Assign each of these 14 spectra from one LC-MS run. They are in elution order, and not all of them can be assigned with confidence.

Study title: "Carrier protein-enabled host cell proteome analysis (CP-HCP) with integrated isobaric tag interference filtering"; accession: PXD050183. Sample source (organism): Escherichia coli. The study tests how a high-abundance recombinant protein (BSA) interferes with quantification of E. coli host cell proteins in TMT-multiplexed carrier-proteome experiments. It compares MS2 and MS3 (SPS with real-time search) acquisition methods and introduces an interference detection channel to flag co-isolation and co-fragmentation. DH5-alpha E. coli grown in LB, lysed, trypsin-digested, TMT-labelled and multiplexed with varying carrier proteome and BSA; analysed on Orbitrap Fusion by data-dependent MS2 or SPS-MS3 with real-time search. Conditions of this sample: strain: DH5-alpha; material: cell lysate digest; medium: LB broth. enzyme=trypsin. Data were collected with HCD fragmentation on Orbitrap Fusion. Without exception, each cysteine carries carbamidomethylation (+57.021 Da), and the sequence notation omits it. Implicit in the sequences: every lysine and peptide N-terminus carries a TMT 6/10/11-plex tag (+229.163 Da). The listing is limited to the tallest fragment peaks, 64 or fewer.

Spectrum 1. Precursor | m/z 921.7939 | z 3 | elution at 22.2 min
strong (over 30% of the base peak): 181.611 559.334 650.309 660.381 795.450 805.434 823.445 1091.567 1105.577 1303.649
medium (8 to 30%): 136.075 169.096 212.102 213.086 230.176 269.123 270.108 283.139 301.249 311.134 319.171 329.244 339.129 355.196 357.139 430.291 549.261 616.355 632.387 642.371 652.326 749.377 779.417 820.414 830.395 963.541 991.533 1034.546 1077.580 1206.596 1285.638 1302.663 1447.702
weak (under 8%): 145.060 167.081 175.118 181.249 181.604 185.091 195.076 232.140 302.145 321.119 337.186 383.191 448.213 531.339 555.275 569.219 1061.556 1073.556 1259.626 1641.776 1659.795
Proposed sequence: VTETYPANPNGSPN(+0.98)GITAVTTESGR (99%)
Assigned peaks: {"136.075": "Imm-Y", "145.060": "internal GS", "167.081": "internal SP-H2O", "169.096": "internal PA", "175.118": "y1", "185.091": "internal SP", "212.102": "internal NP", "213.086": "internal PN(+0.98)", "232.140": "y2", "269.123": "internal PNG", "270.108": "internal PN(+0.98)G", "283.139": "internal PAN", "302.145": "y3-NH3", "319.171": "y3", "329.244": "b1", "357.139": "internal GSPN(+0.98)", "383.191": "internal PN(+0.98)GI", "430.291": "b2", "448.213": "y4", "531.339": "a3", "549.261": "y5", "555.275": "internal PN(+0.98)GITA", "559.334": "b3", "642.371": "b4-H2O", "650.309": "y6", "652.326": "y13²⁺", "660.381": "b4", "749.377": "y7", "795.450": "a5", "805.434": "b5-H2O", "820.414": "y8", "823.445": "b5", "991.533": "b7", "1034.546": "y10", "1073.556": "y11-H2O", "1077.580": "a8", "1091.567": "y11", "1105.577": "b8", "1206.596": "y12", "1285.638": "y13-H2O", "1303.649": "y13", "1447.702": "y15", "1641.776": "y17-NH3"}

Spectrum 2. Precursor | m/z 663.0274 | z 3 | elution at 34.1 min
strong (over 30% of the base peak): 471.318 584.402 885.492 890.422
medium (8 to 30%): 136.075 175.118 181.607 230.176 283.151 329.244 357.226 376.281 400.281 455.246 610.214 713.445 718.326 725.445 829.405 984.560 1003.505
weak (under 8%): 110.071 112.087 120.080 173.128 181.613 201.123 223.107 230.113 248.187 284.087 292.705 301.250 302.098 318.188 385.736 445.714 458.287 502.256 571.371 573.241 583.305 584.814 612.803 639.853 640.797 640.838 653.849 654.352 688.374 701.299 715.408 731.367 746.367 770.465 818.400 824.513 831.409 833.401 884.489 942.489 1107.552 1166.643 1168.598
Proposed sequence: VEIPGVATTASPSSEVGR with an M+1 precursor (60%) / something else (40%)
Assigned peaks: {"112.087": "Imm-R-NH3", "175.118": "y1", "301.250": "a1", "329.244": "b1", "458.287": "b2", "571.371": "b3", "725.445": "b5", "731.367": "y7", "818.400": "y8", "824.513": "b6"}

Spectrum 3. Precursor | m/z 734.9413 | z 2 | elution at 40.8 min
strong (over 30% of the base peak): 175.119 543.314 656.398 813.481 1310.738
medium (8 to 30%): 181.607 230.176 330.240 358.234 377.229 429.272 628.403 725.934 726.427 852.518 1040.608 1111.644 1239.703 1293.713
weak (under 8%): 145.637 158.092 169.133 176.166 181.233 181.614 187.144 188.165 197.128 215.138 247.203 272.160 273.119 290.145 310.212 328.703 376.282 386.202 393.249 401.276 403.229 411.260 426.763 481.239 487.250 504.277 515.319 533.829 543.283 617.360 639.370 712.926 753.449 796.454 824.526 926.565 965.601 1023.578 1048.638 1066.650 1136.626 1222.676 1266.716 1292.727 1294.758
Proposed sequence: QANIPVITLDR (99%)
Assigned peaks: {"158.092": "y1-NH3", "169.133": "internal PV-CO", "175.119": "y1", "187.144": "internal IT-CO", "197.128": "internal PV", "215.138": "internal IT", "273.119": "y2-NH3", "290.145": "y2", "310.212": "internal IPV", "330.240": "a1", "358.234": "b1", "386.202": "y3-NH3", "401.276": "a2", "403.229": "y3", "411.260": "b2-H2O", "429.272": "b2", "487.250": "y4-NH3", "504.277": "y4", "515.319": "a3", "543.314": "b3", "617.360": "y5", "639.370": "b4-NH3", "656.398": "b4", "725.934": "precursor-H2O²⁺", "726.427": "precursor-NH3²⁺", "753.449": "b5", "796.454": "y7-NH3", "813.481": "y7", "852.518": "b6", "926.565": "y8", "965.601": "b7", "1023.578": "y9-NH3", "1040.608": "y9", "1048.638": "b8-H2O", "1066.650": "b8", "1111.644": "y10", "1294.758": "b10"}

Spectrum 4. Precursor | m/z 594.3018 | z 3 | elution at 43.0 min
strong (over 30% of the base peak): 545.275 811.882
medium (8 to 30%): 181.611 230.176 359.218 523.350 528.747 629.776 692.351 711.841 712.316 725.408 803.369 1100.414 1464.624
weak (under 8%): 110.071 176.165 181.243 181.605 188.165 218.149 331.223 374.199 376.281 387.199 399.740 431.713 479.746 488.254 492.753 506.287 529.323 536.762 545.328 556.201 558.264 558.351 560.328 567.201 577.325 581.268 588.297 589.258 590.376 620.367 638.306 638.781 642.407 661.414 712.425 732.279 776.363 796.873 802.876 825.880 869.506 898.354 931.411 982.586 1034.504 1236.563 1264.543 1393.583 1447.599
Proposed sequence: not identified

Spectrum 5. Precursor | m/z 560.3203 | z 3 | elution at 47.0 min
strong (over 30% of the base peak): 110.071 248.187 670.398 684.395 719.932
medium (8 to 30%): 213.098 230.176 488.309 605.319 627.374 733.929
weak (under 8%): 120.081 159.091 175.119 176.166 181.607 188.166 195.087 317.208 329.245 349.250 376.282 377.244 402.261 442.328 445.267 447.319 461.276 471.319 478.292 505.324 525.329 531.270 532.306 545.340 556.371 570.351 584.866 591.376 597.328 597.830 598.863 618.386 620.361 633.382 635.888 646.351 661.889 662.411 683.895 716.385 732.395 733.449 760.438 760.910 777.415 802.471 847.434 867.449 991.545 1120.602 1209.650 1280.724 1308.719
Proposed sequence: not identified

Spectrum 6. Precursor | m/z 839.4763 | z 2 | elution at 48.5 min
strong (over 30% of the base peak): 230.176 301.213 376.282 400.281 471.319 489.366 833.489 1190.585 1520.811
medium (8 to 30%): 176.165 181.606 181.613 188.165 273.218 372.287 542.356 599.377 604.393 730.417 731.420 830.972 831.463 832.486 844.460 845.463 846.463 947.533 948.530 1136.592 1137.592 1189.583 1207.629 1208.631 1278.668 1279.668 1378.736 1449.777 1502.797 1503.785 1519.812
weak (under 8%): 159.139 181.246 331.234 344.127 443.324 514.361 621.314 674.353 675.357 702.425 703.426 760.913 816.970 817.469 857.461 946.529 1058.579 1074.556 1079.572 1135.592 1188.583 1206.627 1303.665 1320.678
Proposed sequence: AVAAGMNPMDLK with an M+2 precursor (95%)
Assigned peaks: {"273.218": "a1", "301.213": "b1", "372.287": "a2", "376.282": "y1", "400.281": "b2", "443.324": "a3", "471.319": "b3", "489.366": "y2", "514.361": "a4", "542.356": "b4", "599.377": "b5", "604.393": "y3", "702.425": "a6", "703.426": "a6+i", "730.417": "b6", "731.420": "b6+i", "832.486": "y5", "833.489": "y5+i", "844.460": "b7", "845.463": "b7+i", "846.463": "b7+2i", "946.529": "y6", "947.533": "y6+i", "948.530": "y6+2i", "1188.583": "y9-NH3", "1189.583": "y9-NH3+i", "1190.585": "y9-NH3+2i"}

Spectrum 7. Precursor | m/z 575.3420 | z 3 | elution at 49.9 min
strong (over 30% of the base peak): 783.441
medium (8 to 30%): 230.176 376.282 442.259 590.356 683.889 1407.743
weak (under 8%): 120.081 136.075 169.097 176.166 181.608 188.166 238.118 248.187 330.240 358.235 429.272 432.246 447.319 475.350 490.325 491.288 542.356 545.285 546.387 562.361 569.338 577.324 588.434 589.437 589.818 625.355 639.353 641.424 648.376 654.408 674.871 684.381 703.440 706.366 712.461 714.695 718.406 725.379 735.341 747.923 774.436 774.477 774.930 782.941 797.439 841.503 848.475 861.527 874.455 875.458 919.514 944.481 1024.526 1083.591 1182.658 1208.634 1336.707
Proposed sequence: QAIVAEVSEVAK plus a sodium ion in place of a proton (+21.982 Da), site not determined (90%)
Assigned peaks: {"330.240": "a1", "358.235": "b1", "376.282": "y1", "429.272": "b2", "447.319": "y2", "542.356": "b3", "546.387": "y3", "569.338": "precursor-H2O³⁺", "641.424": "b4", "648.376": "y10²⁺", "683.889": "y11²⁺", "712.461": "b5", "861.527": "y6", "1083.591": "y8", "1182.658": "y9"}

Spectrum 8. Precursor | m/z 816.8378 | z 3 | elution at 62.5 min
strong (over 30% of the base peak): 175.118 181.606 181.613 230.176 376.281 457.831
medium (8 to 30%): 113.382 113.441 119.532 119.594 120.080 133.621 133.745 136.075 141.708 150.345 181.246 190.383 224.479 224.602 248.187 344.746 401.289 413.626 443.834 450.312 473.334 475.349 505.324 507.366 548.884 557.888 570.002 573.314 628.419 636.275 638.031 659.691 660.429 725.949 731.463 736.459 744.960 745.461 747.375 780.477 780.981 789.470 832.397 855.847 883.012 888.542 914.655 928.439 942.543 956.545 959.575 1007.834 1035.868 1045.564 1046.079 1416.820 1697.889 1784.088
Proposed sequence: KTLLVTTGSEAVENAVK with an M+1 precursor (99%)
Assigned peaks: {"344.746": "b2²⁺", "376.281": "y1", "401.289": "b3²⁺", "457.831": "b4²⁺", "475.349": "y2", "507.366": "b5²⁺", "548.884": "b6-H2O²⁺", "557.888": "b6²⁺", "628.419": "b8-NH3²⁺", "660.429": "y4", "736.459": "b10-NH3²⁺", "744.960": "b10²⁺", "745.461": "b10²⁺+i", "780.477": "b11²⁺", "780.981": "b11²⁺+i", "789.470": "y5", "888.542": "y6", "914.655": "b4", "942.543": "y7-NH3", "959.575": "y7"}

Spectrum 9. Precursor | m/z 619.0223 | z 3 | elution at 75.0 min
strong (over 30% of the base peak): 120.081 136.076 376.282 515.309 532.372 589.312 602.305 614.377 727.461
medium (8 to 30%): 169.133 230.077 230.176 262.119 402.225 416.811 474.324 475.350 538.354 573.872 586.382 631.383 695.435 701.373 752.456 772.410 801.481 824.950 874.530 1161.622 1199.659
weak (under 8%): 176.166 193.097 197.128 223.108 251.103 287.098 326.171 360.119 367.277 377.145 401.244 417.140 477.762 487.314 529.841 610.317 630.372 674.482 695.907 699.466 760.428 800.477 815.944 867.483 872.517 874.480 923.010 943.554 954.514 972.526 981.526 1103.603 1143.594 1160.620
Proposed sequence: GDIVIFNDGYGVK (99%)
Assigned peaks: {"120.081": "Imm-F", "136.076": "Imm-Y", "230.077": "internal ND", "262.119": "internal FN", "287.098": "internal NDG", "376.282": "y1", "402.225": "b2", "475.350": "y2", "487.314": "a3", "515.309": "b3", "532.372": "y3", "586.382": "a4", "614.377": "b4", "695.435": "y4", "699.466": "a5", "727.461": "b5", "752.456": "y5", "867.483": "y6", "874.530": "b6", "981.526": "y7", "1103.603": "b8", "1143.594": "b9-NH3", "1160.620": "b9", "1161.622": "b9+i"}

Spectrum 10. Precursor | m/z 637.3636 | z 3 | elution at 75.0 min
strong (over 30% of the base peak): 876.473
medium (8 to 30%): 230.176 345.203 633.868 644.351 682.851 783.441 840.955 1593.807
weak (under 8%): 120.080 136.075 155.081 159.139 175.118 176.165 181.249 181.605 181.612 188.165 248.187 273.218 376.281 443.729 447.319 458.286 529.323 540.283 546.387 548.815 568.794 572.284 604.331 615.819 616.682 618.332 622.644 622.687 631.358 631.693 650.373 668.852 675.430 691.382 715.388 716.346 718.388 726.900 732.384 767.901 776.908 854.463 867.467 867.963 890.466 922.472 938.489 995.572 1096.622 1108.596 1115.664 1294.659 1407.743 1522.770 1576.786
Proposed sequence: DIADAVTAAGVEVAK with a sodium ion in place of a proton (+21.982 Da); the site is not settled (90%)
Assigned peaks: {"345.203": "b1", "376.281": "y1", "447.319": "y2", "458.286": "b2", "529.323": "b3", "546.387": "y3", "548.815": "y9²⁺", "631.358": "precursor-H2O³⁺", "631.693": "precursor-NH3³⁺", "633.868": "y11²⁺", "644.351": "b4", "691.382": "y12²⁺", "715.388": "b5", "718.388": "y13-NH3²⁺", "726.900": "y13²⁺", "783.441": "y14²⁺", "995.572": "y8", "1096.622": "y9"}

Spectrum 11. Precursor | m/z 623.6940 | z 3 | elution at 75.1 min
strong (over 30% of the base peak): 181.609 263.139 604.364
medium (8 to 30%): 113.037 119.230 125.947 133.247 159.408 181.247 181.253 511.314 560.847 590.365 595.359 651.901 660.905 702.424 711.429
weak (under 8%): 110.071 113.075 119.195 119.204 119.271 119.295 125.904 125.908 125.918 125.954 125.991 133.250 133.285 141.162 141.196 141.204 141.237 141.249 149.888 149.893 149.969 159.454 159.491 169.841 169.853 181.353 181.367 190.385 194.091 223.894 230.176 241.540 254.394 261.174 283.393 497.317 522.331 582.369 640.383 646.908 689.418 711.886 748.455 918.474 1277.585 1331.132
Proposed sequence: KFTGEVSLTGQPF (99%)
Assigned peaks: {"263.139": "y2", "511.314": "b5²⁺", "560.847": "b6²⁺", "595.359": "b7-H2O²⁺", "604.364": "b7²⁺", "651.901": "b8-H2O²⁺", "660.905": "b8²⁺", "702.424": "b9-H2O²⁺", "711.429": "b9²⁺"}

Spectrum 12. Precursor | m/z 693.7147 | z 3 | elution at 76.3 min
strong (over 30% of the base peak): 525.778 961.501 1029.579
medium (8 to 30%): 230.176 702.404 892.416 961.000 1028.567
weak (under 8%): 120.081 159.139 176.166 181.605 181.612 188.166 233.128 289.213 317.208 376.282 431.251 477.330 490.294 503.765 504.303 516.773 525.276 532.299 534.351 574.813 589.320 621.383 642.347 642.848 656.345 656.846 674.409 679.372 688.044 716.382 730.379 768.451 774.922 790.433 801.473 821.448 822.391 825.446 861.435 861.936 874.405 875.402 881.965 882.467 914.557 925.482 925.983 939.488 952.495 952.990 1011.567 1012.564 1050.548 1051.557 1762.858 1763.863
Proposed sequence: SNTGLVIDPYFSGTK plus a sodium ion in place of a proton (+21.982 Da), site not determined (90%)
Assigned peaks: {"120.081": "Imm-F", "289.213": "a1", "317.208": "b1", "376.282": "y1", "431.251": "b2", "477.330": "y2", "504.303": "a3", "532.299": "b3", "534.351": "y3", "589.320": "b4", "621.383": "y4", "674.409": "a5", "688.044": "precursor-NH3³⁺", "702.404": "b5", "768.451": "y5", "801.473": "b6", "881.965": "y14²⁺", "914.557": "b7", "1028.567": "y7", "1051.557": "b8"}

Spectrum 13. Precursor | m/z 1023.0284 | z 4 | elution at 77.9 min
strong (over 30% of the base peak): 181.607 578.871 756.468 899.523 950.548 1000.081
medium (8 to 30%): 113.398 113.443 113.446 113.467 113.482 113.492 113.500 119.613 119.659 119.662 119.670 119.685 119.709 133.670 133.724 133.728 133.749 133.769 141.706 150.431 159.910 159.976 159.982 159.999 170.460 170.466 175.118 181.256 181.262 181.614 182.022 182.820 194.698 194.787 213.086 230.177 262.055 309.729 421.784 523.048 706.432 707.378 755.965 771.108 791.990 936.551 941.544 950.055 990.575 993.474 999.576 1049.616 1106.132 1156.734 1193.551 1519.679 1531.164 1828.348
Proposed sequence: GWQVVKPGTVATDTVVNTGAEGGPDAENGDTGQFVR with an M+1 precursor (85%) / GWQVVKPGTVATDTVVN(+0.98)TGAEGGPDAENGDTGQFVR (5%)
A deamidated peptide is hard to tell from a heavier isotope of the unmodified one.
Assigned peaks under the best match: {"175.118": "y1", "578.871": "b6²⁺", "706.432": "b9²⁺", "707.378": "y6", "755.965": "b10²⁺", "756.468": "b10²⁺+i", "899.523": "b13²⁺", "941.544": "b14-NH3²⁺", "950.055": "b14²⁺", "990.575": "b15-H2O²⁺", "993.474": "y9", "999.576": "b15²⁺", "1000.081": "b15²⁺+i", "1106.132": "b17²⁺", "1156.734": "b6", "1193.551": "y11", "1519.679": "y15"}

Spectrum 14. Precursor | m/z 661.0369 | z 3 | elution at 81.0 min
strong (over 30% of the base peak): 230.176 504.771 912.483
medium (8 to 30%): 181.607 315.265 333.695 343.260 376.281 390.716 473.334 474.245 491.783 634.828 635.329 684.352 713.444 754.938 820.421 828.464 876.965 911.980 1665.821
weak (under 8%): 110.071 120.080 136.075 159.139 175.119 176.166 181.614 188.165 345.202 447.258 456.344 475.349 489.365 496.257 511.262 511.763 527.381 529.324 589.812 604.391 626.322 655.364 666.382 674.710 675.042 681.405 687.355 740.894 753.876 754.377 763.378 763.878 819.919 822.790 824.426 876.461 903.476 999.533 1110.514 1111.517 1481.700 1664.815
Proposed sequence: no reliable match